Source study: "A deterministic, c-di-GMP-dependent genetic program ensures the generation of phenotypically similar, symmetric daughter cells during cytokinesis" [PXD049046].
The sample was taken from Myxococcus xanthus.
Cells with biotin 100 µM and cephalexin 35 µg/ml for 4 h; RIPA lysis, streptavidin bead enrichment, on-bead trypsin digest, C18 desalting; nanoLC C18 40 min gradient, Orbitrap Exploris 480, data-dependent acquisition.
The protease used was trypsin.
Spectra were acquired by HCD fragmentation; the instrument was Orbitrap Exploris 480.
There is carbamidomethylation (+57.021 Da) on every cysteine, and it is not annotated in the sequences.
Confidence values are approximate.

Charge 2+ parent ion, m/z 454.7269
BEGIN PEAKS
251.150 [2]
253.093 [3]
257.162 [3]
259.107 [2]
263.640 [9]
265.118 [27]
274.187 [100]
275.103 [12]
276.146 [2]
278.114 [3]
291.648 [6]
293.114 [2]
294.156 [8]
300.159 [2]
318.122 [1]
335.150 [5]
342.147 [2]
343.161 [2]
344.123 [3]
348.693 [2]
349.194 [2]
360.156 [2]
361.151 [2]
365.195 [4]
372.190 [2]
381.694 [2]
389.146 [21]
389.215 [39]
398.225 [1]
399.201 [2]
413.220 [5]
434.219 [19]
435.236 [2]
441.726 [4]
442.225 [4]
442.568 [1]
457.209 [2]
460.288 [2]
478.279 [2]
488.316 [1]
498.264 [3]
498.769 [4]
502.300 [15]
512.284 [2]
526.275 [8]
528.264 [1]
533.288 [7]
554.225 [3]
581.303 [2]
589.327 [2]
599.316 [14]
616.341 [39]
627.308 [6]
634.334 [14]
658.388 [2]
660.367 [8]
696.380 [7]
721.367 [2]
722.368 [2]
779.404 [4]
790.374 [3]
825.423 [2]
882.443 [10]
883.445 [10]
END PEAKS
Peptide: EYNLDVR (0.70); EYNIDVR (0.30)
Mass alone cannot separate the I and L versions.
Precursor neutral mass: 907.439 Da
Peak identities (top candidate):
ion	m/z
y2-NH3	257.162
a2	265.118
y2	274.187
b2-H2O	275.103
YN internal	278.114
b2	293.114
y5-NH3²⁺	300.159
NLD internal	343.161
y3-NH3	372.190
y6-NH3²⁺	381.694
b3-H2O	389.146
y3	389.215
y4	502.300
y5-NH3	599.316
y5	616.341
y6	779.404
Likely co-fragmented peptide: GHVALGEGLHDVR (3+), giving b3 294.156, b4 365.195, b5 478.279, y4 526.275, y6 696.380, b8 721.367, y7 825.423, y8 882.443